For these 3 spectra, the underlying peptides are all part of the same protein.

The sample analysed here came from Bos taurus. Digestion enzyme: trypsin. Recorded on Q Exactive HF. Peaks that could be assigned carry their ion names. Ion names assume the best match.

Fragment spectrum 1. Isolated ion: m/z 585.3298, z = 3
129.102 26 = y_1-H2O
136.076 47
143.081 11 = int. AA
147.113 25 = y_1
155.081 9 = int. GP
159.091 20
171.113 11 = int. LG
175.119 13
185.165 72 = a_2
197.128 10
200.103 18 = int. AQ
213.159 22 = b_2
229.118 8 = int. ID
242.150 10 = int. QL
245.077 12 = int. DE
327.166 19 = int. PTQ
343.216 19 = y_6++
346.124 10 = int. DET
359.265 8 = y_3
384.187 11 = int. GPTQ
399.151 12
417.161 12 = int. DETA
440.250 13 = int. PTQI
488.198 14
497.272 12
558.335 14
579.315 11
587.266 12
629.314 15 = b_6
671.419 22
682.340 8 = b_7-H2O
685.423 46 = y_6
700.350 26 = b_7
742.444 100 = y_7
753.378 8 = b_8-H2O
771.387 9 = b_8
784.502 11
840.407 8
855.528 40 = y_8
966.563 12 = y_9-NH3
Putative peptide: VIDETAAAQLGPTQIVK
Estimated confidence: 99%

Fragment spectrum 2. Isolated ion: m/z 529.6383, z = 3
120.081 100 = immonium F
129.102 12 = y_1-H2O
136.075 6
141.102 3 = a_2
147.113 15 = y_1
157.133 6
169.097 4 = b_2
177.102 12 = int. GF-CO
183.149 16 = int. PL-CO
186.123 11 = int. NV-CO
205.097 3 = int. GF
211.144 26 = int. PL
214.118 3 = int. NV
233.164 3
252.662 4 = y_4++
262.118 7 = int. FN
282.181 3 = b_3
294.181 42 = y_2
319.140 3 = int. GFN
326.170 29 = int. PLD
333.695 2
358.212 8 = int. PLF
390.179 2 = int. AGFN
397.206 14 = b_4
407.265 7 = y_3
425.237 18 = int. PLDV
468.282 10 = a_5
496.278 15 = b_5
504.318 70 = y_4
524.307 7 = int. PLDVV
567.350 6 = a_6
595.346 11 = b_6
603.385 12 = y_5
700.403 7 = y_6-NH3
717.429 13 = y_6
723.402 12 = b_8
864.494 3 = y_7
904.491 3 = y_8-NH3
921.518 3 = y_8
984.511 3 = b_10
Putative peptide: APLDVVAGFNVPLFK
Estimated confidence: 99%

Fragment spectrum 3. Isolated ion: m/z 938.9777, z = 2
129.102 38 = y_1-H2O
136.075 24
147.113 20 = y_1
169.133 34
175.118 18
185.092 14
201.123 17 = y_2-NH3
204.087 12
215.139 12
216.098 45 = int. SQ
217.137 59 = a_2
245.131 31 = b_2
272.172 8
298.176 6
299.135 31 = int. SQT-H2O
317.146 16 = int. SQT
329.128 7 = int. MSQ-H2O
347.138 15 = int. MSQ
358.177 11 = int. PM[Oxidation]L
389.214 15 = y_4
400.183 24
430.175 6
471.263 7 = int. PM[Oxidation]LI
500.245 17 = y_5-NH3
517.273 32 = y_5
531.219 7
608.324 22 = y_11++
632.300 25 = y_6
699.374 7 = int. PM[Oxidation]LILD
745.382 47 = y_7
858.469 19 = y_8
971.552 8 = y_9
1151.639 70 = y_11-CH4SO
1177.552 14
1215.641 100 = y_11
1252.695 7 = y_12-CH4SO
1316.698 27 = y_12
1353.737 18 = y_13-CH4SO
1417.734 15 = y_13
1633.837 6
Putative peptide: IMSQTTPM[Oxidation]LILDQGNAK
Estimated confidence: 99%

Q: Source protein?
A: BPI fold-containing family B member 1 (BPIFB1, Q8SPF8).

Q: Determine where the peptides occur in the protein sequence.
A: APLDVVAGFNVPLFK (110-124), VIDETAAAQLGPTQIVK (321-337), IMSQTTPMLILDQGNAK (338-354).

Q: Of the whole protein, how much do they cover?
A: 10% of the sequence (49 out of 473 residues).